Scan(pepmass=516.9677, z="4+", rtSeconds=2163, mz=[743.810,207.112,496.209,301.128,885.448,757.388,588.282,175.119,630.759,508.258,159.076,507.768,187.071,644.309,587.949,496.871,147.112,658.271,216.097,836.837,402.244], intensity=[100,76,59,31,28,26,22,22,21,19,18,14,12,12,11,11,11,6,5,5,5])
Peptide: AYSAGEPEAC(+57.02)KQDHC(+57.02)ADR
Conf.: highly likely
Modifications: carbamidomethylation on C10 and carbamidomethylation on C15 | Precursor error: -0.4 ppm | Bonds covered: 6 of 17 | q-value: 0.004 | Source protein: Uncharacterized protein (PP_1246, Q88NG3) | Position in protein: 562-579 | Neutral mass: 2063.842 Da | Order not fixed by the main ion series: A1-A4, G5-E6, P7-E8, A9-K11, Q12-D13, H14-D17
Peak annotations:
175.119 y1+ +R
658.271 y5+
301.128 y7+++ +QD
630.759 y10++ +AC(+57.02)K
743.810 y12++ +PE
496.209 y12+++
836.837 y14++ +GE
207.112 a2+
159.076 SA internal
187.071 GE internal
216.097 SAG internal

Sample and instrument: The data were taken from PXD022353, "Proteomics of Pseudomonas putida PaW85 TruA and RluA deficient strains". The sample material stems from Pseudomonas putida KT2440. Experimental condition: strain: PaW85 (KT2440 isogenic); material: whole cells; genotype: rluA deletion; medium: M9 glucose + casamino acids; time: mid-log phase. Protease for the digest: trypsin. Acquisition instrument: LTQ Orbitrap XL.